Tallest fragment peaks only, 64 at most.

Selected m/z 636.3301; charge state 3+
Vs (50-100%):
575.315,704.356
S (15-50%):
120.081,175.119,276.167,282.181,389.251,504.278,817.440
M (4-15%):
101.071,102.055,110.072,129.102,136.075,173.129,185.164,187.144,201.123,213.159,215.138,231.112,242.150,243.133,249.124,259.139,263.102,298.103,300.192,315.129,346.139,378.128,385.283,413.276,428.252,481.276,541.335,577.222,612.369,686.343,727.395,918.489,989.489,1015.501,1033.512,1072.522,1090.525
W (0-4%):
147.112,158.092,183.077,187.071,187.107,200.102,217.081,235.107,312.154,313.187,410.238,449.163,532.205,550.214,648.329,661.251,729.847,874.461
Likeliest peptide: LSVIQADFDTLEADLTR
Posterior probability: 99%
Mods: none | Chemical formula: C83H135N21O30 | Precursor error: +0.1 ppm | Explained intensity: 88% | Organism: Homo sapiens | Measured neutral mass: 1905.968 Da
Peaks accounted for: imm. Q 101.071, imm. E 102.055, imm. F 120.081, y1-NH3 158.092, a2 173.129, y1 175.119, int(VI-CO) 185.164, int(AD) 187.071, int(SV) 187.107, int(TL-CO) 187.144, int(QA) 200.102, b2 201.123, int(VI) 213.159, int(TL) 215.138, int(DT) 217.081, int(DF-CO) 235.107, int(IQ) 242.150, int(LE) 243.133, y2-NH3 259.139, int(DF) 263.102, y2 276.167, b3-H2O 282.181, b3 300.192, int(IQA) 313.187, int(QAD) 315.129, int(DFD) 378.128, a4 385.283, y3 389.251, b4 413.276, int(SVIQ) 428.252, int(ADFD) 449.163, y4 504.278, b5 541.335, y5 575.315, b6 612.369, y6-H2O 686.343, y6 704.356, b7 727.395, y7 817.440, b8 874.461, y8 918.489, b9 989.489, y9-H2O 1015.501, y9 1033.512, b10-H2O 1072.522

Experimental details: Sample origin: Homo sapiens. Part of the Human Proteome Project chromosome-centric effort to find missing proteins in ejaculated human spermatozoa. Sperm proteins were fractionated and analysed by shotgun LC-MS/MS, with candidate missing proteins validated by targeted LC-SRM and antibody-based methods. Sample conditions: material: ejaculated spermatozoa. Digestion of the proteins employed trypsin. Fragment ions were generated by HCD.